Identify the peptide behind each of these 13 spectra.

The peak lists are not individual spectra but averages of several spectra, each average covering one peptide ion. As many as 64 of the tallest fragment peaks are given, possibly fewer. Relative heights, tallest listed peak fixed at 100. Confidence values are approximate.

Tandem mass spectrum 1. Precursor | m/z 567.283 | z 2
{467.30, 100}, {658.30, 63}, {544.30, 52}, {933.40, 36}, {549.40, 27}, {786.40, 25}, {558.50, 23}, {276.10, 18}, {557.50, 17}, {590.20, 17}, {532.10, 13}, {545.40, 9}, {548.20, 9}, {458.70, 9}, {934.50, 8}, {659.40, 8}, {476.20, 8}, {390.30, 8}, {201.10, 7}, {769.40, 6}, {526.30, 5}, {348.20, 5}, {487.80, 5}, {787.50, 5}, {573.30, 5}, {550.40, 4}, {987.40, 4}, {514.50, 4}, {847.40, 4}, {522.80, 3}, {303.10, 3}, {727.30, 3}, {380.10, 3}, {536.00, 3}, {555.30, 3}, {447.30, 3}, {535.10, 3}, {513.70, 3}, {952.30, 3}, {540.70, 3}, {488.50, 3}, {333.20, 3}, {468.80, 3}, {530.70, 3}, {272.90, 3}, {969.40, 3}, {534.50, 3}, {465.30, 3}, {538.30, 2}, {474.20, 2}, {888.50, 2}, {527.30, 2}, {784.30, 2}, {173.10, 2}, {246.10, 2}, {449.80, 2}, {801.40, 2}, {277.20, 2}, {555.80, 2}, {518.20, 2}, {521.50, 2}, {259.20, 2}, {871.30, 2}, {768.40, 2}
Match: AEFQNPGGSVK
Confidence: 99%
Labelled peaks: y9^2 = 467.30 | y7 = 658.30 | y6 = 544.30 | y9 = 933.40 | y8 = 786.40 | parent-H2O^2 = 558.50 | b5 = 590.20 | y10^2 = 532.10 | y6 isotope = 545.40 | y9-H2O^2 or y9-NH3^2 = 458.70 | y9 isotope = 934.50 | y7 isotope = 659.40 | b4 = 476.20 | y4 = 390.30 | b2 = 201.10 | y8-NH3 = 769.40 | y6-H2O = 526.30 | b3 = 348.20 | y8 isotope = 787.50 | b5-NH3 = 573.30 | b10 = 987.40 | b7-NH3 = 727.30 | y5 = 447.30 | y3 = 333.20 | b10-H2O = 969.40 | b9 = 888.50 | b8-NH3 = 784.30 | a2 = 173.10 | y2 = 246.10 | b8 = 801.40 | b9-NH3 = 871.30 | y8-H2O = 768.40

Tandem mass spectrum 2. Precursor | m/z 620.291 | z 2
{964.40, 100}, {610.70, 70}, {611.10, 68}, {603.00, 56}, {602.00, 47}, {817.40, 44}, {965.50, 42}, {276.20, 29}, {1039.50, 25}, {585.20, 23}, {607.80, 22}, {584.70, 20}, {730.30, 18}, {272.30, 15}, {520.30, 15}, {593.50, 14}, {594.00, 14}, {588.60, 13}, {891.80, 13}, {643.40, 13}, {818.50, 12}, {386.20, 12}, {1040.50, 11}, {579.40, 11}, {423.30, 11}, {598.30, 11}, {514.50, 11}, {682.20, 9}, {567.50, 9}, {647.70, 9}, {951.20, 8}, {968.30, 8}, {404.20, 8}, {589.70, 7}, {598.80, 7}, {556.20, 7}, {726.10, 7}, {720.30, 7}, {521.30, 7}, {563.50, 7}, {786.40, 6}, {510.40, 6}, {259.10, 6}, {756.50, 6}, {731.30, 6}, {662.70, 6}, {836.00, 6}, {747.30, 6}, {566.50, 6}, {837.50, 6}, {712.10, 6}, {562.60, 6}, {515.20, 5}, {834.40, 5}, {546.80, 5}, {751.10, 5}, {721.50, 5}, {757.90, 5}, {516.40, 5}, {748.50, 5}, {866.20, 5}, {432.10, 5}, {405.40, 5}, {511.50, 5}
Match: FQFSSEQNPR
Confidence: 99%
Labelled peaks: y8 = 964.40 | parent-H2O^2 = 611.10 | y7 = 817.40 | y8 isotope = 965.50 | b2 = 276.20 | y6 = 730.30 | y2 = 272.30 | y5 = 643.40 | y7 isotope = 818.50 | y3 = 386.20 | b5-H2O = 579.40 | b3 = 423.30 | y4 = 514.50 | b8 = 968.30 | b4 = 510.40 | b2-NH3 = 259.10 | y6 isotope = 731.30 | b7-NH3 = 837.50 | y9^2 = 546.80

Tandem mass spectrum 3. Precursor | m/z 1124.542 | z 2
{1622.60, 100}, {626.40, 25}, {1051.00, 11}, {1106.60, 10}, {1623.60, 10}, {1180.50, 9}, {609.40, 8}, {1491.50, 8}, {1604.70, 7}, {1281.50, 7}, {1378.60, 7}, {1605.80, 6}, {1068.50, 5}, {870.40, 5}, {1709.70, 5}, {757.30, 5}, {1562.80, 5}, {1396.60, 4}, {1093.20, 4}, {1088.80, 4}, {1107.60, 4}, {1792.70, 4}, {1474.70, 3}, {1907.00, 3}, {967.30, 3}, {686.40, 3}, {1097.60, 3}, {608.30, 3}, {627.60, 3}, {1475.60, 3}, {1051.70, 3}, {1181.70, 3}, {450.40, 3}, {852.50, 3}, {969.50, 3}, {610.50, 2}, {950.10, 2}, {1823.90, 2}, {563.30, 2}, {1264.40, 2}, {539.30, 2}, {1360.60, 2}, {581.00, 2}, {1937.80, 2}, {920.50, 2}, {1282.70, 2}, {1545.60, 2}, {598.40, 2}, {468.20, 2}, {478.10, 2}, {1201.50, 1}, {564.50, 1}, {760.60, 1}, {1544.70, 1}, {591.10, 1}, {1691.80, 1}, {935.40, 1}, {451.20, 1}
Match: DLLNGIPEDTPNVLAFNNYE
Confidence: 99%
Labelled peaks: y14 = 1622.60 | b6 = 626.40 | y14 isotope = 1623.60 | y10 = 1180.50 | b6-NH3 = 609.40 | y14-H2O = 1604.70 | y11 = 1281.50 | y14-H2O isotope = 1605.80 | b10 = 1068.50 | y7 = 870.40 | b16 = 1709.70 | y6 = 757.30 | b15 = 1562.80 | y12 = 1396.60 | y16 = 1792.70 | b14-NH3 = 1474.70 | y17 = 1907.00 | b9 = 967.30 | y5 = 686.40 | b6-H2O = 608.30 | b6 isotope = 627.60 | b14-NH3 isotope = 1475.60 | y10 isotope = 1181.70 | b8 = 852.50 | y8 = 969.50 | b6-NH3 isotope = 610.50 | b17 = 1823.90 | y11-NH3 = 1264.40 | y4 = 539.30 | b13-H2O = 1360.60 | y11 isotope = 1282.70 | b15-H2O = 1544.70 | b16-H2O = 1691.80

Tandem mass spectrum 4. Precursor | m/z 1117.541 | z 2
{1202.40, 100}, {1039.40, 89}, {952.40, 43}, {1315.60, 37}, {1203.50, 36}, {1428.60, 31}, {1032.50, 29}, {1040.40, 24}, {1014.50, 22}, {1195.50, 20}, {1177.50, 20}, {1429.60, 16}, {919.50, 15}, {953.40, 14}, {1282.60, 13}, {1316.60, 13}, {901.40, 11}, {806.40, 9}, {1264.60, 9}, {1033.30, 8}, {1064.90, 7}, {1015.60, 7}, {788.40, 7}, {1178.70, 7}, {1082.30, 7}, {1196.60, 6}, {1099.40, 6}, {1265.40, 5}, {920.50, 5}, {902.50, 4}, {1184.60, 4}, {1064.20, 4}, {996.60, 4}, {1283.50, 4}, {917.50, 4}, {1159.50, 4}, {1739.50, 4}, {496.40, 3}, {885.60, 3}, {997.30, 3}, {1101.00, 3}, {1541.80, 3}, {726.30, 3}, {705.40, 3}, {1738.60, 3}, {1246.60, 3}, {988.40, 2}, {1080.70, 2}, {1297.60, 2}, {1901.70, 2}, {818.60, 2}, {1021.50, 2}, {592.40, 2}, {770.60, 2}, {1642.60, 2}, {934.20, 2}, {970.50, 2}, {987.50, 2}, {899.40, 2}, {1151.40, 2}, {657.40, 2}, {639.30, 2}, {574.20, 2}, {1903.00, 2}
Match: FLDTDTILIYSPETEYEGK
Confidence: 99%
Labelled peaks: y10 = 1202.40 | y9 = 1039.40 | y8 = 952.40 | y11 = 1315.60 | y10 isotope = 1203.50 | y12 = 1428.60 | b9 = 1032.50 | y9 isotope = 1040.40 | b9-H2O = 1014.50 | b10 = 1195.50 | b10-H2O = 1177.50 | y12 isotope = 1429.60 | b8 = 919.50 | y8 isotope = 953.40 | b11 = 1282.60 | y11 isotope = 1316.60 | b8-H2O = 901.40 | b7 = 806.40 | b11-H2O = 1264.60 | b9 isotope = 1033.30 | b9-H2O isotope = 1015.60 | b7-H2O = 788.40 | b10-H2O isotope = 1178.70 | b10 isotope = 1196.60 | b11-H2O isotope = 1265.40 | b8 isotope = 920.50 | b8-H2O isotope = 902.50 | y10-H2O = 1184.60 | b11 isotope = 1283.50 | y13 = 1541.80 | y6 = 726.30 | y11-H2O = 1297.60 | y9-H2O = 1021.50 | y17^2 = 987.50 | b5-H2O = 574.20

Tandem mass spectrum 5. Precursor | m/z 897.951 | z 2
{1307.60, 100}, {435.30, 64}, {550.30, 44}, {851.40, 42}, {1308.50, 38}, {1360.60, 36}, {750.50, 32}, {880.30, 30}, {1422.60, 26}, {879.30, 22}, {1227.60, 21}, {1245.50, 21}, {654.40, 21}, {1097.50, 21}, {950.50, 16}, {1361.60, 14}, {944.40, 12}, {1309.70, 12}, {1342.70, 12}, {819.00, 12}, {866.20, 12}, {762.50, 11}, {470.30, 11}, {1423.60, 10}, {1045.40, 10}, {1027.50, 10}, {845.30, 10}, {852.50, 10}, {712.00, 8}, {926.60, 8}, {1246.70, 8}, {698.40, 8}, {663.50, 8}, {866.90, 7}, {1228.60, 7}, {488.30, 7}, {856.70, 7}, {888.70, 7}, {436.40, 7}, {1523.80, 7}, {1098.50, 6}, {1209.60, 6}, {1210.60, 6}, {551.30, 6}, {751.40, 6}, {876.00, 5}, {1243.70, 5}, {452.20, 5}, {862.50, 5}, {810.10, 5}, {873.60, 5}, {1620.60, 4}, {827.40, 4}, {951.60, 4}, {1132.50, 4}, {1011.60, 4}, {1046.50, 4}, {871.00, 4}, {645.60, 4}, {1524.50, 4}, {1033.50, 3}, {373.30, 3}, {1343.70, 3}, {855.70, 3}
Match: GTLTDPIM[Oxidation]VTSLDPYR
Confidence: 99%
Labelled peaks: y11 = 1307.60 | y3 = 435.30 | y4 = 550.30 | y7 = 851.40 | y11 isotope = 1308.50 | b13 = 1360.60 | y6 = 750.50 | y12 = 1422.60 | b12-H2O = 1227.60 | b12 = 1245.50 | y11^2 = 654.40 | y9 = 1097.50 | y8 = 950.50 | b13 isotope = 1361.60 | b9 = 944.40 | b13-H2O = 1342.70 | y14^2 = 819.00 | y13^2 = 762.50 | b5-H2O = 470.30 | y12 isotope = 1423.60 | b10 = 1045.40 | b10-H2O = 1027.50 | b8 = 845.30 | y7 isotope = 852.50 | y12^2 = 712.00 | b12 isotope = 1246.70 | b7 = 698.40 | y5 = 663.50 | b5 = 488.30 | y3 isotope = 436.40 | y13 = 1523.80 | y9 isotope = 1098.50 | y4 isotope = 551.30 | y6 isotope = 751.40 | b15 = 1620.60 | b8-H2O = 827.40 | y8 isotope = 951.60 | b11 = 1132.50 | b10 isotope = 1046.50 | b4 = 373.30 | b13-H2O isotope = 1343.70

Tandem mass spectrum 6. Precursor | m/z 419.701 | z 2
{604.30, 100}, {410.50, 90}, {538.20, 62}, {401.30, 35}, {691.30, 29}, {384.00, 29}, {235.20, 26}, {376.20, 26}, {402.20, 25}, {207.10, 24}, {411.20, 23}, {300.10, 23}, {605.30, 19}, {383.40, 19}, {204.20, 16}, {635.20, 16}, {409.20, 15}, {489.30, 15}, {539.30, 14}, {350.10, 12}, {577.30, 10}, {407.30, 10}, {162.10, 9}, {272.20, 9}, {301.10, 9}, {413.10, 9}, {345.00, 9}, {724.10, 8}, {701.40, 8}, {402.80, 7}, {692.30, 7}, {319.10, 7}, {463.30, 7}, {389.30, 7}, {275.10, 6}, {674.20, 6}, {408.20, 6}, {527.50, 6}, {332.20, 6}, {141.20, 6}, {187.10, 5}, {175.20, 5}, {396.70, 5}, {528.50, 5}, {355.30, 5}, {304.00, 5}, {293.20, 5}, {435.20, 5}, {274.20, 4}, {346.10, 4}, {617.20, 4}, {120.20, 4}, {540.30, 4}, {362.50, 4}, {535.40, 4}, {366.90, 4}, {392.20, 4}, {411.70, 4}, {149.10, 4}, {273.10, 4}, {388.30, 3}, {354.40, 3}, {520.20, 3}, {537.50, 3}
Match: FSDLGDGK
Confidence: 99%
Labelled peaks: y6 = 604.30 | parent-H2O^2 = 410.50 | y7 = 691.30 | b2 = 235.20 | y4 = 376.20 | a2 = 207.10 | y6 isotope = 605.30 | y2 = 204.20 | b6 = 635.20 | y5 = 489.30 | b3 = 350.10 | b7 = 692.30 | y3 = 319.10 | b4 = 463.30 | b3-H2O = 332.20 | y2-NH3 = 187.10 | a4 = 435.20 | b6-H2O = 617.20 | b5 = 520.20

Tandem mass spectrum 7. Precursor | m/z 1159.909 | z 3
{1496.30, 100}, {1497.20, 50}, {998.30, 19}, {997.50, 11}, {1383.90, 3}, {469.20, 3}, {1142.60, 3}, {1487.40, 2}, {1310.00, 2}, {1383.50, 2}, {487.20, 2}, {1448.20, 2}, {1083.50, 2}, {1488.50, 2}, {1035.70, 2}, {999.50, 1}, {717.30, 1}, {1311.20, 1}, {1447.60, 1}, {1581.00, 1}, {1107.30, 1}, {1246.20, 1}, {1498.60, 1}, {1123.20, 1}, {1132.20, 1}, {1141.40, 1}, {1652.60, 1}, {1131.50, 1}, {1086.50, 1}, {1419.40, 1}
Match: ASASGIPGAFEEVQQTVQEDLPHPTAETVEIAR
Confidence: 90%
Labelled peaks: y27^2 = 1496.30 | y27^3 = 998.30 | y24^2 = 1383.90 | b6-H2O = 469.20 | y23^2 = 1310.00

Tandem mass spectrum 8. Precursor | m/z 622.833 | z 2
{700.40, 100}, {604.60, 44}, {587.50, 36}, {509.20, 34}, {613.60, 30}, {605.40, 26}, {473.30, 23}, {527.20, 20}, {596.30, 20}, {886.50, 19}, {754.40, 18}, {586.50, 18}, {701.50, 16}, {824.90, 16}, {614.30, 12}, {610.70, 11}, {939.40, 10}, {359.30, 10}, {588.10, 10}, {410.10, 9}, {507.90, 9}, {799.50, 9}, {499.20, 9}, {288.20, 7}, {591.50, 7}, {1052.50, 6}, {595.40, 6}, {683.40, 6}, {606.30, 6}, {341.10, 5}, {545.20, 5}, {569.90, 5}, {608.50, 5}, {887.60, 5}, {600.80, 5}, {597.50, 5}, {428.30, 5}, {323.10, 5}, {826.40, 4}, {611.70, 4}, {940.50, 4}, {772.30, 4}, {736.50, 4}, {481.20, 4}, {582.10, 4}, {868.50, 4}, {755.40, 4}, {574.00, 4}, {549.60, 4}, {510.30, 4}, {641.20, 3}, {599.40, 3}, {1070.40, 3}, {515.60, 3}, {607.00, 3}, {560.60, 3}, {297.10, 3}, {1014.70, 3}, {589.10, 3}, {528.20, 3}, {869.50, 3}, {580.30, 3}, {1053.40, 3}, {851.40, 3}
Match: ETQSVNLNALR
Confidence: 99%
Labelled peaks: y6 = 700.40 | parent-H2O^2 = 613.60 | y4 = 473.30 | b5-H2O = 527.20 | y8 = 886.50 | b7-H2O = 754.40 | y5 = 586.50 | y6 isotope = 701.50 | b9-H2O = 939.40 | y3 = 359.30 | y9^2 = 507.90 | y7 = 799.50 | y2 = 288.20 | b10-H2O = 1052.50 | y6-NH3 = 683.40 | b5 = 545.20 | y8 isotope = 887.60 | b4-H2O = 428.30 | y9 = 1014.70 | b10-H2O isotope = 1053.40

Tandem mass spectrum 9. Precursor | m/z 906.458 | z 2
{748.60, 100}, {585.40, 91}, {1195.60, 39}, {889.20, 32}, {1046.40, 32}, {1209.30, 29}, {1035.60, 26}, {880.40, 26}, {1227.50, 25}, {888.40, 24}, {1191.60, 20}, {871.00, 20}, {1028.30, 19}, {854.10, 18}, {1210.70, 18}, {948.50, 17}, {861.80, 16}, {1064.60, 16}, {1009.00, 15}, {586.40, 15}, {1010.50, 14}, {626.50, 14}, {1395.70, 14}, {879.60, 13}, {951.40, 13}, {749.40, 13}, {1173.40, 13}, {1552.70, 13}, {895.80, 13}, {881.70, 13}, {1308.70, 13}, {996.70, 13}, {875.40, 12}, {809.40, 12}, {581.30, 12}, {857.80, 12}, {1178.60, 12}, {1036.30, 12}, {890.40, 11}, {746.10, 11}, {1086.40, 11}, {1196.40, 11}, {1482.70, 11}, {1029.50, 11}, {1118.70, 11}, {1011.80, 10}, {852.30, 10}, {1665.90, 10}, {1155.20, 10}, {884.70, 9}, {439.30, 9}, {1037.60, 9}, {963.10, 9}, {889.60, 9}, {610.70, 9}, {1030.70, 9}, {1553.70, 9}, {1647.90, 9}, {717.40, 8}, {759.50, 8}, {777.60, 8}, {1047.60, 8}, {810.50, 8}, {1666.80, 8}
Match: ESISSLC[Carbamidomethyl]SSIYPLDIK
Confidence: 99%
Labelled peaks: y6 = 748.60 | y5 = 585.40 | y10 = 1195.60 | b10-H2O = 1046.40 | y9 = 1035.60 | b11 = 1227.50 | y8 = 948.50 | b10 = 1064.60 | y5 isotope = 586.40 | y12 = 1395.70 | b9 = 951.40 | b14 = 1552.70 | y11 = 1308.70 | y10-NH3 = 1178.60 | y10 isotope = 1196.40 | y13 = 1482.70 | b15 or y15-NH3 = 1665.90 | b14 isotope = 1553.70 | b15-H2O = 1647.90 | b10-H2O isotope = 1047.60

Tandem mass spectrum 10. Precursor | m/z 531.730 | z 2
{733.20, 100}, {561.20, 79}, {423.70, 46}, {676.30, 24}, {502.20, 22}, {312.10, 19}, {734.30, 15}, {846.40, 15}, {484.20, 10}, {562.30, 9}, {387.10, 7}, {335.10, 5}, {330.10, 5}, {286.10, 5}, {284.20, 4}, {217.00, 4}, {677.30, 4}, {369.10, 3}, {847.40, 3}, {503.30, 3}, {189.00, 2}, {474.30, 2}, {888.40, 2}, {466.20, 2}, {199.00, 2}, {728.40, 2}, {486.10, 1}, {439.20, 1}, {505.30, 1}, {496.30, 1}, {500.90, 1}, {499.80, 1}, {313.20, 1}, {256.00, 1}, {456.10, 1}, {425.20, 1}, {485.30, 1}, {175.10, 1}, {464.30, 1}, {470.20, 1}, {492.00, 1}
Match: DTIGDPEC[Carbamidomethyl]R
Confidence: 99%
Labelled peaks: y6 = 733.20 | y4 = 561.20 | y7^2 = 423.70 | y5 = 676.30 | b5 = 502.20 | b3-H2O = 312.10 | y6 isotope = 734.30 | y7 = 846.40 | b5-H2O = 484.20 | y4 isotope = 562.30 | b4 = 387.10 | y2 = 335.10 | b3 = 330.10 | b2 = 217.00 | y5 isotope = 677.30 | b4-H2O = 369.10 | y7 isotope = 847.40 | b5 isotope = 503.30 | b5-H2O isotope = 485.30 | y1 = 175.10

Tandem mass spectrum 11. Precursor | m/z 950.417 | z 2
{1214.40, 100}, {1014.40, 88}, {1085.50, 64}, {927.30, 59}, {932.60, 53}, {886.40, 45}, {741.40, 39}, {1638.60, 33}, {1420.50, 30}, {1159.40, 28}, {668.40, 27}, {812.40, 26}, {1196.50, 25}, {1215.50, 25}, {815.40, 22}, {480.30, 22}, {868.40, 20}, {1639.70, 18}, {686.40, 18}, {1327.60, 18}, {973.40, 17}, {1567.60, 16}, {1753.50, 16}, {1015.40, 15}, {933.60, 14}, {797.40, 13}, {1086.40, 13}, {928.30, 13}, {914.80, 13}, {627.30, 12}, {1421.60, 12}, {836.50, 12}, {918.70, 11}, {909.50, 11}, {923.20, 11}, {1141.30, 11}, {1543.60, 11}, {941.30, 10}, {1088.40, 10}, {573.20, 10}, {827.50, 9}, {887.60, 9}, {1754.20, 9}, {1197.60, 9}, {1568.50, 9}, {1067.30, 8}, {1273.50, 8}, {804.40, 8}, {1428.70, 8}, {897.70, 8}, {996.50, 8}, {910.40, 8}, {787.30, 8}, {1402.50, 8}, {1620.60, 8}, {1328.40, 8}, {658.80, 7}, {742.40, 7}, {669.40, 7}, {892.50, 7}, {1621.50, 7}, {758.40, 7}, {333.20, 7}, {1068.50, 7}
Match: DLQDTIEASDANM[Oxidation]FADK
Confidence: 99%
Labelled peaks: y11 = 1214.40 | y9 = 1014.40 | y10 = 1085.50 | y8 = 927.30 | b8 = 886.40 | y6 = 741.40 | b15 = 1638.60 | b13 = 1420.50 | b11 = 1159.40 | b6-H2O = 668.40 | y7 = 812.40 | y11-H2O = 1196.50 | y11 isotope = 1215.50 | b7 = 815.40 | y4 = 480.30 | b8-H2O = 868.40 | b15 isotope = 1639.70 | b6 = 686.40 | y12 = 1327.60 | b9 = 973.40 | b14 = 1567.60 | b16 = 1753.50 | y9 isotope = 1015.40 | b7-H2O = 797.40 | y10 isotope = 1086.40 | y8 isotope = 928.30 | y5 = 627.30 | b13 isotope = 1421.60 | y15^2 = 836.50 | y14 = 1543.60 | parent-H2O^2 = 941.30 | b10 = 1088.40 | b5 = 573.20 | y15-H2O^2 = 827.50 | b8 isotope = 887.60 | y11-H2O isotope = 1197.60 | b14 isotope = 1568.50 | b12 = 1273.50 | y13 = 1428.70 | y9-H2O = 996.50 | a7 = 787.30 | b13-H2O = 1402.50 | b15-H2O = 1620.60 | y12 isotope = 1328.40 | y6 isotope = 742.40 | b15-H2O isotope = 1621.50 | y3 = 333.20

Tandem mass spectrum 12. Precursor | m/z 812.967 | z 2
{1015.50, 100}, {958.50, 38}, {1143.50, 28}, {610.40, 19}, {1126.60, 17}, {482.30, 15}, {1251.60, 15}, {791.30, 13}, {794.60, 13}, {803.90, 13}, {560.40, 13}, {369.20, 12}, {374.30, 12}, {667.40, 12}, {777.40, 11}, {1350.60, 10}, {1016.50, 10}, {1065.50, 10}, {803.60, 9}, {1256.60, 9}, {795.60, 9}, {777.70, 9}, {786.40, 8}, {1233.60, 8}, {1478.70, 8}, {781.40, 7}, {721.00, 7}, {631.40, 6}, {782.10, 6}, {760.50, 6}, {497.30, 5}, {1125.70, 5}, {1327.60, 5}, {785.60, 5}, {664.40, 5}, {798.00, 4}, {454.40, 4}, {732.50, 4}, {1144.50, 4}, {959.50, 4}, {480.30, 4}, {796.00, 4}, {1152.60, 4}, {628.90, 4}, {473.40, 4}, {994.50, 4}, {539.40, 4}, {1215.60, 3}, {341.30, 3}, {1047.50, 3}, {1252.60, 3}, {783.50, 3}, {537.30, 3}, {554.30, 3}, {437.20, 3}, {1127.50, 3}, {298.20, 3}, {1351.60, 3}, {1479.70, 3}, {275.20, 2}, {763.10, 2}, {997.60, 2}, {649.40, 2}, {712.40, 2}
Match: ALIAIQGPETASVVQK
Confidence: 99%
Labelled peaks: y10 = 1015.50 | y9 = 958.50 | y11 = 1143.50 | b6 = 610.40 | y11-NH3 = 1126.60 | b5 = 482.30 | b13 = 1251.60 | parent-H2O^2 = 803.90 | y5 = 560.40 | b4 = 369.20 | y3 = 374.30 | b7 = 667.40 | y15^2 = 777.40 | b14 = 1350.60 | y10 isotope = 1016.50 | b11 = 1065.50 | y12 = 1256.60 | b13-H2O = 1233.60 | b15 = 1478.70 | y14^2 = 721.00 | y6 = 631.40 | y13 = 1327.60 | y13^2 = 664.40 | a5 = 454.40 | y7 = 732.50 | y11 isotope = 1144.50 | y9 isotope = 959.50 | b12 = 1152.60 | y12^2 = 628.90 | y4 = 473.40 | b10 = 994.50 | a4 = 341.30 | b11-H2O = 1047.50 | b13 isotope = 1252.60 | y11-NH3 isotope = 1127.50 | b3 = 298.20 | b14 isotope = 1351.60 | b15 isotope = 1479.70 | y2 = 275.20 | y10-H2O = 997.60 | b7-H2O = 649.40

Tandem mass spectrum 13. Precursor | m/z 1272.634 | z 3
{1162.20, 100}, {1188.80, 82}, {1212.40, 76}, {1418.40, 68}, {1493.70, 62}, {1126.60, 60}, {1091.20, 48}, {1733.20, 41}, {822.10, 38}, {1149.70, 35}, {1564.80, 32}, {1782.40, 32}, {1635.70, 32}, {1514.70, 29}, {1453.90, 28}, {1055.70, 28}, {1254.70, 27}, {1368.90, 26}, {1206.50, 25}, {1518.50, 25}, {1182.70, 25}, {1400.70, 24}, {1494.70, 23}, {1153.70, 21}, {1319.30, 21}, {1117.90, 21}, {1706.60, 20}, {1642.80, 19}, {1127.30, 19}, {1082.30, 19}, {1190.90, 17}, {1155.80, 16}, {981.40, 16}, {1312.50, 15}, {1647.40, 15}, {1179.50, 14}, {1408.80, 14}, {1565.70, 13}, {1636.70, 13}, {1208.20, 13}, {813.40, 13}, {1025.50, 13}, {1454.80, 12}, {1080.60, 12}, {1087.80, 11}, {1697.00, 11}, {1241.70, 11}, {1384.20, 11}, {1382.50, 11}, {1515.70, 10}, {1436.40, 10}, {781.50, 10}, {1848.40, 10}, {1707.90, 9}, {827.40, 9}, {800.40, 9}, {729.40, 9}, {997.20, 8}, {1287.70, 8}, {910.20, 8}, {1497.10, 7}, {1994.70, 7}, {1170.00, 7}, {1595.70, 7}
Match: EEEPITKPYTVINQPVEAAAAAGQEVVAEQETAVAY
Confidence: 99%
Labelled peaks: b22^2 = 1162.20 | b10 = 1188.80 | b27^2 = 1418.40 | y14 = 1493.70 | b21^2 = 1126.60 | b20^2 = 1091.20 | b33^2 = 1733.20 | b14^2 = 822.10 | y15 = 1564.80 | b34^2 = 1782.40 | y16 = 1635.70 | b13 = 1514.70 | b28^2 = 1453.90 | b19^2 = 1055.70 | b24^2 = 1254.70 | b26^2 = 1368.90 | b29^2 = 1518.50 | b12 = 1400.70 | y14 isotope = 1494.70 | b25^2 = 1319.30 | b14 = 1642.80 | b23^2 = 1190.90 | y9 = 981.40 | y11 = 1179.50 | y15 isotope = 1565.70 | y16 isotope = 1636.70 | y10 = 1080.60 | b13 isotope = 1515.70 | y7 = 781.50 | b7 = 827.40 | b11 = 1287.70 | y8 = 910.20

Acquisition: The sample analysed here came from Schizosaccharomyces pombe. Fragmentation mode: CID. The fragment scans are low resolution (about ±0.5 m/z).